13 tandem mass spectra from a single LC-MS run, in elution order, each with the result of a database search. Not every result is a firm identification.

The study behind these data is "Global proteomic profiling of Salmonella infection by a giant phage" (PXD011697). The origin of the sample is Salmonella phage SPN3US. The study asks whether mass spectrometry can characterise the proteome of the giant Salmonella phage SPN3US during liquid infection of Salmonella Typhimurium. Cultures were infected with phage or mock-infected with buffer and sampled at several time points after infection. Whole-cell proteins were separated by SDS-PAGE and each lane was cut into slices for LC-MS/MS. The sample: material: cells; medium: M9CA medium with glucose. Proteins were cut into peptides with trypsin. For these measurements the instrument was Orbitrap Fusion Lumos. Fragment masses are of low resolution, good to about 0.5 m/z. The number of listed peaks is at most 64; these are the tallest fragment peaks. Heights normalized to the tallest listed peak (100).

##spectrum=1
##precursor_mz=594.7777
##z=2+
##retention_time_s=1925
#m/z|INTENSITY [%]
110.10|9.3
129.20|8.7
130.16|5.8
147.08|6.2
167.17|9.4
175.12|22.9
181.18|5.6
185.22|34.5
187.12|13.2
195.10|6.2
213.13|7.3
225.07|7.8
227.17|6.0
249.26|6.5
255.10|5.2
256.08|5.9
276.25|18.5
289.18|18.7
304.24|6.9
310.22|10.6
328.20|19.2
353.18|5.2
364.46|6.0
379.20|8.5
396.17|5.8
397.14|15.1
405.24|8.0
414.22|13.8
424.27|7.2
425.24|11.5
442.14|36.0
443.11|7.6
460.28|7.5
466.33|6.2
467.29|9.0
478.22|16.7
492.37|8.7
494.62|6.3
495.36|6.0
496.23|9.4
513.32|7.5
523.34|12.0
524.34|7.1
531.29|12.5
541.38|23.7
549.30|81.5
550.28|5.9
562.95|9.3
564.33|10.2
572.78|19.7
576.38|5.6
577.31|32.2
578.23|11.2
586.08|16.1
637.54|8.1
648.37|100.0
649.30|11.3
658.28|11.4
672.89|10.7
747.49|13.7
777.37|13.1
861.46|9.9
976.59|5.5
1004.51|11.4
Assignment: [+26.0157]-EGDNVVGSETR
Probability: 80%
Other candidates: none found
Assignments: [(175.12, "y1"), (185.22, "a2"), (195.10, "b2-H2O"), (213.13, "b2"), (276.25, "y2"), (310.22, "b3-H2O"), (328.20, "b3"), (405.24, "y3"), (414.22, "a4"), (424.27, "b4-H2O"), (425.24, "b4-NH3"), (442.14, "b4"), (443.11, "b4 13C"), (492.37, "y4"), (513.32, "a5"), (523.34, "b5-H2O"), (531.29, "y5-H2O"), (541.38, "b5"), (549.30, "y5"), (550.28, "y5 13C"), (586.08, "precursor-H2O++"), (648.37, "y6"), (649.30, "y6 13C"), (747.49, "y7"), (861.46, "y8"), (976.59, "y9")]

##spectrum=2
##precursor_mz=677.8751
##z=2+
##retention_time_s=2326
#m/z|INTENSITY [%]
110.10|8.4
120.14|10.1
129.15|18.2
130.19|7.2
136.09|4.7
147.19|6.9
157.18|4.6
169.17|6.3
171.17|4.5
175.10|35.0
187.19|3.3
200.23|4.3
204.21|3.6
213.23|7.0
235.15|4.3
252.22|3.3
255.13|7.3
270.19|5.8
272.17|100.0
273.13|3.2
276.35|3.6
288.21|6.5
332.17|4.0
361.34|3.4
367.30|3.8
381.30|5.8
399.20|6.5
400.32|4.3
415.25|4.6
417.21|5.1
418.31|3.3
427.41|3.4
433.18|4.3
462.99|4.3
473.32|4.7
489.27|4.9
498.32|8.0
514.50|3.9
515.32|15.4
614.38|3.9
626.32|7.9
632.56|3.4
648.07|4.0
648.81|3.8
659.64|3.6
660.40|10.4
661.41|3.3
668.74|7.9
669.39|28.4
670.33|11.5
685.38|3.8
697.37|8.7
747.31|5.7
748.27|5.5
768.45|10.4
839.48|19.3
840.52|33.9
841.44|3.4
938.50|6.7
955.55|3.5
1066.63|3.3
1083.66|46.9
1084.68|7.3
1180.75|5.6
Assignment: RN[+0.9840]KDGIPAVVER
Probability: 99%
Other candidates: none found
Error: -0.6 ppm
Share of listed intensity explained: 50%
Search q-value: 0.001
Assignments: [(129.15, "a1"), (157.18, "y1-H2O"), (175.10, "y1"), (255.13, "b2-NH3"), (272.17, "b2"), (498.32, "b4-NH3"), (515.32, "b4"), (685.38, "b6"), (840.52, "y8"), (841.44, "y8 13C"), (938.50, "y9-NH3"), (955.55, "y9"), (1066.63, "y10-NH3"), (1083.66, "y10"), (1084.68, "y10 13C")]

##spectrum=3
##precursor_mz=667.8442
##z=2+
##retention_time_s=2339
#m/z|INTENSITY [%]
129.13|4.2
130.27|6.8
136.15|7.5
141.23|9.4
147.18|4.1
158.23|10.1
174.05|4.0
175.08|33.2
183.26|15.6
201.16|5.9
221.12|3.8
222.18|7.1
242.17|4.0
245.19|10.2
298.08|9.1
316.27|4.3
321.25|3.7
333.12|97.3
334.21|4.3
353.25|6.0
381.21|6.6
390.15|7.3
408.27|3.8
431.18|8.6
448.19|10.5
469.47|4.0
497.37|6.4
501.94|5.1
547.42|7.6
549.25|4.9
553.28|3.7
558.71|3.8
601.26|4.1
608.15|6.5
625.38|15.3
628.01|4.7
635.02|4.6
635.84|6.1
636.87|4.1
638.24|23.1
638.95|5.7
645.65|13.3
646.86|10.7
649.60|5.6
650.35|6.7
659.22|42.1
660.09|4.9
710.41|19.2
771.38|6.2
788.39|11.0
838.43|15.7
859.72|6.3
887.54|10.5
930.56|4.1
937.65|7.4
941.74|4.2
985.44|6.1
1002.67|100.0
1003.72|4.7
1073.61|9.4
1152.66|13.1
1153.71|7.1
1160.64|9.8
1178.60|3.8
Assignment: [+26.0157]-RGGTVQYVDASR
Probability: 75%
Other candidates: none found
Assignments: [(136.15, "immonium Y"), (158.23, "y1-NH3"), (175.08, "y1"), (183.26, "b1"), (222.18, "b2-H2O"), (245.19, "y2-NH3"), (316.27, "y3-NH3"), (333.12, "y3"), (381.21, "b4-NH3"), (431.18, "y4-NH3"), (448.19, "y4"), (497.37, "b5"), (547.42, "y5"), (625.38, "b6"), (659.22, "precursor-H2O++"), (710.41, "y6"), (771.38, "b7-NH3"), (788.39, "b7"), (838.43, "y7"), (887.54, "b8"), (937.65, "y8"), (985.44, "b9-NH3"), (1002.67, "b9"), (1003.72, "b9 13C"), (1073.61, "b10"), (1152.66, "y11"), (1153.71, "y11 13C"), (1160.64, "b11")]

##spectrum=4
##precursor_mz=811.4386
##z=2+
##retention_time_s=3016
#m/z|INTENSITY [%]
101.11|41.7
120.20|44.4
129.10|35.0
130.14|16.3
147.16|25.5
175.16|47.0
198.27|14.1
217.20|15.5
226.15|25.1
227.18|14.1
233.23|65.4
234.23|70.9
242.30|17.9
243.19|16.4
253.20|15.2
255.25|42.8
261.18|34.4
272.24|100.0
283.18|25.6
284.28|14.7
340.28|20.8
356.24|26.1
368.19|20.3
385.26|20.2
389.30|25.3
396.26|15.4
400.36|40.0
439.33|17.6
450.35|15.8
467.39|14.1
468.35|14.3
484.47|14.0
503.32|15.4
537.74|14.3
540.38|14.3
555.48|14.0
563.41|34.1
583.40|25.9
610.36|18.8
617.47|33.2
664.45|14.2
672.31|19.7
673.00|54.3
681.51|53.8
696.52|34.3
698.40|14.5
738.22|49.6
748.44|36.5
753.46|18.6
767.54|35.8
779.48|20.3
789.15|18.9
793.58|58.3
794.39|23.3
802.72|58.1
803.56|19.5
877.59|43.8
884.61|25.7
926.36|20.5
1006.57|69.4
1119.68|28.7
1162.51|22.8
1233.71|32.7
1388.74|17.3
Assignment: FLQNLEEK[+57.0215]YKPR
Probability: 75%
Other candidates: none found
Assignments: [(175.16, "y1"), (233.23, "a2"), (261.18, "b2"), (272.24, "y2"), (389.30, "b3"), (400.36, "y3"), (439.33, "y6++"), (503.32, "b4"), (563.41, "y4"), (617.47, "y9++"), (681.51, "y10++"), (738.22, "y11++"), (748.44, "y5"), (802.72, "precursor-H2O++"), (877.59, "y6"), (1006.57, "y7"), (1119.68, "y8"), (1233.71, "y9")]

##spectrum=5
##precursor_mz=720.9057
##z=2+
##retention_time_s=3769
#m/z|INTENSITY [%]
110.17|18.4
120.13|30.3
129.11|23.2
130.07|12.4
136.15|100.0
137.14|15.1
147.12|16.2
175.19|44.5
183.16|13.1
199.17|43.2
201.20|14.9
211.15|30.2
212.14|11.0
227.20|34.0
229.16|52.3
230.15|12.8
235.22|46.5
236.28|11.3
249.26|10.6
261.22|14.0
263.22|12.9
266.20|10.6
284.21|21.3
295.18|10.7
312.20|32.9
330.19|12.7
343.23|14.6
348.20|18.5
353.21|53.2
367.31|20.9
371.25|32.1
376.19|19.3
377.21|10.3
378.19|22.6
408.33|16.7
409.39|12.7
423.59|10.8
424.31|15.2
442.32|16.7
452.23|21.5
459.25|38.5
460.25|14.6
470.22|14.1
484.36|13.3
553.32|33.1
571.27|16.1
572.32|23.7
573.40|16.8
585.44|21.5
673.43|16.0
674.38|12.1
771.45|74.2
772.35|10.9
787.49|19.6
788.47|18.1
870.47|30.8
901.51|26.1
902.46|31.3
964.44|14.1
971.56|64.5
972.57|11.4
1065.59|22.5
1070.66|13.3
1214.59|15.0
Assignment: [+26.0157]-LSGSVTVGETPVIR
Probability: 85%
Other candidates: none found
Error: -1.1 ppm
Share of listed intensity explained: 40%
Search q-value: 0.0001
Assignments: [(175.19, "y1"), (199.17, "a2"), (227.20, "b2"), (266.20, "b3-H2O"), (284.21, "b3"), (343.23, "a4"), (353.21, "b4-H2O"), (371.25, "b4"), (442.32, "a5"), (452.23, "b5-H2O"), (470.22, "b5"), (484.36, "y4"), (553.32, "b6-H2O"), (571.27, "b6"), (585.44, "y5"), (771.45, "y7"), (772.35, "y7 13C"), (870.47, "y8"), (971.56, "y9"), (972.57, "y9 13C"), (1070.66, "y10"), (1214.59, "y12")]

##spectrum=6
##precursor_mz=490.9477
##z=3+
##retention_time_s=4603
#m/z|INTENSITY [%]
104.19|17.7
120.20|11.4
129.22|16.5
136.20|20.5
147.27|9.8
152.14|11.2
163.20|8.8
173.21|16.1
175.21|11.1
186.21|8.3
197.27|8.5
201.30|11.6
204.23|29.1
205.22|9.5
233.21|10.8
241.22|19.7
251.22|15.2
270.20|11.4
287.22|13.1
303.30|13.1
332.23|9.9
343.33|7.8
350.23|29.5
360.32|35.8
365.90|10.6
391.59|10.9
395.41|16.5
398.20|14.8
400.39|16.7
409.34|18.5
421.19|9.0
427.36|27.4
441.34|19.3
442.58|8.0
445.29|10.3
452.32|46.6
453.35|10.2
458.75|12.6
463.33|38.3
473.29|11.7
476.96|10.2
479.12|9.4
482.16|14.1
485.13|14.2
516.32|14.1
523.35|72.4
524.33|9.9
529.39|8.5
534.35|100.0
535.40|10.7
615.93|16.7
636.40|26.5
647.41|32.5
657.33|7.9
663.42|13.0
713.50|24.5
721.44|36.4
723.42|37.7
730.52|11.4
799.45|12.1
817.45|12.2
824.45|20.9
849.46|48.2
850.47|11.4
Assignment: [+42.0106]-HAVIALTSIYGVGK
Probability: 80%
Other candidates: none found
Assignments: [(136.20, "immonium Y"), (147.27, "y1"), (152.14, "a1 or y3++"), (186.21, "y2-H2O"), (204.23, "y2"), (251.22, "b2"), (303.30, "y3"), (332.23, "b3-H2O"), (343.33, "y4-NH3"), (350.23, "b3"), (360.32, "y4"), (365.90, "b7-H2O++"), (445.29, "b4-H2O"), (463.33, "b4"), (485.13, "precursor-H2O+++"), (516.32, "b5-H2O"), (523.35, "y5"), (524.33, "y5 13C"), (534.35, "b5"), (535.40, "b5 13C"), (636.40, "y6"), (647.41, "b6"), (723.42, "y7"), (730.52, "b7-H2O"), (817.45, "b8-H2O"), (824.45, "y8")]

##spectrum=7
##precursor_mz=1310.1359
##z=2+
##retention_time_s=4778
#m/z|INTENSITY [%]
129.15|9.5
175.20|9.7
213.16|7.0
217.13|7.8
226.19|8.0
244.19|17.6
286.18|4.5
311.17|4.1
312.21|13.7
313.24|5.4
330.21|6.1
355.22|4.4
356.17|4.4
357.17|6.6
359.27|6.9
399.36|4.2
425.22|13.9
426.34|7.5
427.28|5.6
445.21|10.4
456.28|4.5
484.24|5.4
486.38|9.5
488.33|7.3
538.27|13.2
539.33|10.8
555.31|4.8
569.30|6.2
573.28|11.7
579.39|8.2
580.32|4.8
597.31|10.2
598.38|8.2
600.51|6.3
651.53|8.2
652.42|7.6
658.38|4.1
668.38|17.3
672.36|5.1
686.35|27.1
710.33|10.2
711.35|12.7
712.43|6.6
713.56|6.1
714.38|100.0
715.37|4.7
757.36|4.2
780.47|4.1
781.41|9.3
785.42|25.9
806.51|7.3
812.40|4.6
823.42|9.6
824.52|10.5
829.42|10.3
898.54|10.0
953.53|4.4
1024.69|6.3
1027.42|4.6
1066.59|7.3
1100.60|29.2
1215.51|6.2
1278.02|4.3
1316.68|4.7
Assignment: TDLDKLVIEM[+15.9949]ETN[+0.9840]GTIDPEEAIR
Probability: 98%
Other candidates: none found
Error: -2.3 ppm
Share of listed intensity explained: 51%
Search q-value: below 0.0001
Assignments: [(175.20, "y1"), (217.13, "b2"), (312.21, "b3-H2O"), (330.21, "b3"), (359.27, "y3"), (445.21, "b4"), (488.33, "y4"), (555.31, "b5-H2O"), (573.28, "b5"), (658.38, "a6"), (668.38, "b6-H2O"), (686.35, "b6"), (714.38, "y6"), (715.37, "y6 13C"), (757.36, "a7"), (785.42, "b7"), (812.40, "y7-NH3"), (829.42, "y7"), (898.54, "b8"), (1100.60, "y10"), (1215.51, "y11"), (1316.68, "y12")]

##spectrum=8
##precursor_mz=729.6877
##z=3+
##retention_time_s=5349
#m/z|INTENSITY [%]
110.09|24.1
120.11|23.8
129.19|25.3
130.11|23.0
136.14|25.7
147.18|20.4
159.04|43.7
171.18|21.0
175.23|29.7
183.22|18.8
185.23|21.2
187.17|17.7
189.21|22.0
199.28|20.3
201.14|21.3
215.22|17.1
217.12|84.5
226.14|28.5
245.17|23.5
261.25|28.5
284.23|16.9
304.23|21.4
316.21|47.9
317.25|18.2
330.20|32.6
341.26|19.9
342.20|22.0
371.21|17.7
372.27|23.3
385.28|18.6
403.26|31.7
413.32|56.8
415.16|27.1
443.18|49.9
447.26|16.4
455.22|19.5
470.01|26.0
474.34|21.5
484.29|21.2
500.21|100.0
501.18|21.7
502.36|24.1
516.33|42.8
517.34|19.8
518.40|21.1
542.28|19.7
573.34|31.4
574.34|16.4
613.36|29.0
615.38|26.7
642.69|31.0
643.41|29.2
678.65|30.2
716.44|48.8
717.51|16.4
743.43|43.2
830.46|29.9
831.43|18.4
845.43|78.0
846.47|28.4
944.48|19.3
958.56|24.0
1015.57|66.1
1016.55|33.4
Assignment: SEIPFAWAPGWNSPQAWNK selected as M+1
Probability: 99%
Other candidates: none found
Share of listed intensity explained: 30%
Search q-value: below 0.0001
Assignments: [(120.11, "immonium F"), (147.18, "y1"), (159.04, "immonium W"), (189.21, "a2"), (217.12, "b2"), (261.25, "y2"), (330.20, "b3"), (372.27, "y6++"), (447.26, "y3"), (500.21, "b9++ or y4-H2O"), (518.40, "y4"), (642.69, "y11++"), (678.65, "y12++"), (743.43, "y6"), (830.46, "y7"), (944.48, "y8")]

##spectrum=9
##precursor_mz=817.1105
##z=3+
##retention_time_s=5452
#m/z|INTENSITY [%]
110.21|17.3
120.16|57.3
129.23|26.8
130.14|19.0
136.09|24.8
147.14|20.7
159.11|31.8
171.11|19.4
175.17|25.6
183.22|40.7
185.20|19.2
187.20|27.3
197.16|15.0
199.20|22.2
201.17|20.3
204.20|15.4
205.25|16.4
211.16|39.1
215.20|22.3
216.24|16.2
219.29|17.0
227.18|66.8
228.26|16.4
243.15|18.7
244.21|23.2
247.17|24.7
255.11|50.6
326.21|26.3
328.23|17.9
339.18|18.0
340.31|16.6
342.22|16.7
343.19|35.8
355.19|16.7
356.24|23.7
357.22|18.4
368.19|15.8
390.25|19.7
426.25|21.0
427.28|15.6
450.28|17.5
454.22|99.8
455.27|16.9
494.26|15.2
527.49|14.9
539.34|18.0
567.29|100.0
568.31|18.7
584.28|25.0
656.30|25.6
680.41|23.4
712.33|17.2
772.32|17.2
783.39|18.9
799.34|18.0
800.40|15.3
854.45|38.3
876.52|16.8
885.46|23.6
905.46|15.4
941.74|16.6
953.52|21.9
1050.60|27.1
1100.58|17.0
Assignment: [+26.0157]-IADQLIVGGGIANTFVAAQGHSVGK
Probability: 90%
Other candidates: none found
Error: -1.2 ppm
Share of listed intensity explained: 44%
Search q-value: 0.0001
Assignments: [(110.21, "immonium H"), (120.16, "immonium F"), (147.14, "y1"), (183.22, "a2"), (204.20, "y2"), (211.16, "b2"), (326.21, "b3"), (390.25, "y4"), (426.25, "a4"), (454.22, "b4"), (455.27, "b4 13C"), (539.34, "a5"), (567.29, "b5"), (568.31, "b5 13C"), (584.28, "y6"), (680.41, "b6"), (712.33, "y7"), (783.39, "y8"), (854.45, "y9"), (876.52, "b9-NH3 or y19-H2O++"), (885.46, "y19++"), (953.52, "y10"), (1100.58, "y11")]

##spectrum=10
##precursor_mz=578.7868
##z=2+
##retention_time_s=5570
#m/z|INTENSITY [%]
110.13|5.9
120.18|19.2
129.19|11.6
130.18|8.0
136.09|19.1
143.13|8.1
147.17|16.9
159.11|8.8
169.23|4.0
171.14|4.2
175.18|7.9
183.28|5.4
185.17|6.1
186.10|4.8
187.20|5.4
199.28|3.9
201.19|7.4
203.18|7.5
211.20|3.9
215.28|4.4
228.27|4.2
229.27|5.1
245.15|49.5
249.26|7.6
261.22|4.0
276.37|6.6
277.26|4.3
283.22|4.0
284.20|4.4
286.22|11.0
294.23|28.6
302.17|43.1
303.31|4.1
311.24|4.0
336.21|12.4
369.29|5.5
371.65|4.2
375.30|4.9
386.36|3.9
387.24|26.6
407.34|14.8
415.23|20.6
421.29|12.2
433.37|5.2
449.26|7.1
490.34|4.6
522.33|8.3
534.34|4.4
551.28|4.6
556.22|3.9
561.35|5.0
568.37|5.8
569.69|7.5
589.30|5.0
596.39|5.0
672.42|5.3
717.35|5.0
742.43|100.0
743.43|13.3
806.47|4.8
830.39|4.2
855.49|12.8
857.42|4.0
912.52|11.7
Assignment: FN[-17.0265]GLYGDIFK
Probability: 65%
Other candidates: none found
Assignments: [(129.19, "y1-H2O"), (136.09, "immonium Y"), (147.17, "y1"), (245.15, "b2"), (284.20, "b3-H2O"), (294.23, "y2"), (302.17, "b3"), (387.24, "a4"), (407.34, "y3"), (415.23, "b4"), (522.33, "y4"), (742.43, "y6"), (743.43, "y6 13C"), (855.49, "y7"), (912.52, "y8")]

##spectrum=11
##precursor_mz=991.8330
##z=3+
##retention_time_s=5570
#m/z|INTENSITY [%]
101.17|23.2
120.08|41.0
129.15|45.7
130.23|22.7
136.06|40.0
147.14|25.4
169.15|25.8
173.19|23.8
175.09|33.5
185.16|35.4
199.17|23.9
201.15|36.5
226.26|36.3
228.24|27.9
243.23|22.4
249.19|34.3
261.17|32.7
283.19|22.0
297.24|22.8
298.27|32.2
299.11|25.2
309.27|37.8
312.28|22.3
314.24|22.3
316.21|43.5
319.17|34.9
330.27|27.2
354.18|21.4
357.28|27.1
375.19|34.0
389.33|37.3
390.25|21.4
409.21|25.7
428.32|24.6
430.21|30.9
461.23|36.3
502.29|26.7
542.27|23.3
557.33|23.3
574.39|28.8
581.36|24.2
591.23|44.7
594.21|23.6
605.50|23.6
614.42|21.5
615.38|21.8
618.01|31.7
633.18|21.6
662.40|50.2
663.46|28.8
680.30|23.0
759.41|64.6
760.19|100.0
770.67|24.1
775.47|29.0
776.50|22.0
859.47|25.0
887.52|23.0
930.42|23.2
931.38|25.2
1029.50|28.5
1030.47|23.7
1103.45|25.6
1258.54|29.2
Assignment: LADFFHQAVVEPQGM[+15.9949]AILSQIAGSQN[+0.9840]GK
Probability: 85%
Other candidates: none found
Error: +2.3 ppm
Share of listed intensity explained: 26%
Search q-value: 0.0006
Assignments: [(120.08, "immonium F"), (129.15, "y1-H2O"), (147.14, "y1"), (185.16, "b2"), (319.17, "y3"), (430.21, "b7++ or y4-NH3"), (591.23, "y6"), (594.21, "b5"), (662.40, "y7"), (770.67, "b14++"), (775.47, "y8"), (859.47, "b7"), (930.42, "b8"), (1029.50, "b9"), (1030.47, "b9 13C"), (1103.45, "y11")]

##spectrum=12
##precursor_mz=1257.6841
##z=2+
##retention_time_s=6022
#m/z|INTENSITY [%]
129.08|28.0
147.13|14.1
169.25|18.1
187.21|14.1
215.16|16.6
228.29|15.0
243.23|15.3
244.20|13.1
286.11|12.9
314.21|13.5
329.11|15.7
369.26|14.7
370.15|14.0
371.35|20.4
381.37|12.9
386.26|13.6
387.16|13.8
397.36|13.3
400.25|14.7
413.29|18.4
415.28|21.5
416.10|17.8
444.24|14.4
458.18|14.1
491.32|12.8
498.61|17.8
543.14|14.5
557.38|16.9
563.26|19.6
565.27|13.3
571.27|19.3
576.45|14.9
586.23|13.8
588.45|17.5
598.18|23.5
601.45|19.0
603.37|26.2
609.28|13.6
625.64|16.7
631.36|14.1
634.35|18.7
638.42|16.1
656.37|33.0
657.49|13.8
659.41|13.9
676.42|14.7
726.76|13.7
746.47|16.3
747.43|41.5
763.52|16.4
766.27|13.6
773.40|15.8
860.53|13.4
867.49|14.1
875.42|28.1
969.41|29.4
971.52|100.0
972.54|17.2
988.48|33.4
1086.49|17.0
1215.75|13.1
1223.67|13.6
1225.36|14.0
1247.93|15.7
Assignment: KAEAYALQLLNLVDPTGINAEAAK selected as M+1
Probability: 99%
Other candidates: none found
Share of listed intensity explained: 35%
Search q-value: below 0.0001
Assignments: [(129.08, "y1-H2O"), (147.13, "y1"), (329.11, "b3"), (400.25, "b4"), (563.26, "b5"), (586.23, "y6-NH3"), (603.37, "y6"), (634.35, "b6"), (747.43, "b7"), (773.40, "y8"), (875.42, "b8"), (971.52, "y10"), (972.54, "y10 13C"), (988.48, "b9"), (1086.49, "y11"), (1215.75, "b11")]

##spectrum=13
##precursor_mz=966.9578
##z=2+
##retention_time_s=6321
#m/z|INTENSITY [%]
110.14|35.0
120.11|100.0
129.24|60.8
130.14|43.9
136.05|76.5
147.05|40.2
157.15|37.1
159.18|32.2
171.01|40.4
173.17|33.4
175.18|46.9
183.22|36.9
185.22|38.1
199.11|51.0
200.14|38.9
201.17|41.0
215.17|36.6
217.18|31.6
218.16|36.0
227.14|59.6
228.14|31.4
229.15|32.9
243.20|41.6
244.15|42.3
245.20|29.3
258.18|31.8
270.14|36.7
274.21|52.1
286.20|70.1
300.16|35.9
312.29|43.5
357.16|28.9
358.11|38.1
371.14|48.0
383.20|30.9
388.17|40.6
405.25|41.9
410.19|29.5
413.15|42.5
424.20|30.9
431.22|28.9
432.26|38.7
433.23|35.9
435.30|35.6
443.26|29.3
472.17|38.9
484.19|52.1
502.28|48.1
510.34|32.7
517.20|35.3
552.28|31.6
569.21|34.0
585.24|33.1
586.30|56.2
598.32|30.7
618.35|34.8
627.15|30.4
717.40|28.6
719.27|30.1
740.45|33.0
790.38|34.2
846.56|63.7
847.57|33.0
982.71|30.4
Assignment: VADFFMDFLGASEGLN[+0.9840]AK
Probability: 55%
Other candidates: none found
Assignments: [(120.11, "immonium F"), (147.05, "y1"), (171.01, "b2"), (218.16, "y2"), (258.18, "a3"), (286.20, "b3"), (424.20, "y9++"), (719.27, "y7"), (790.38, "y8")]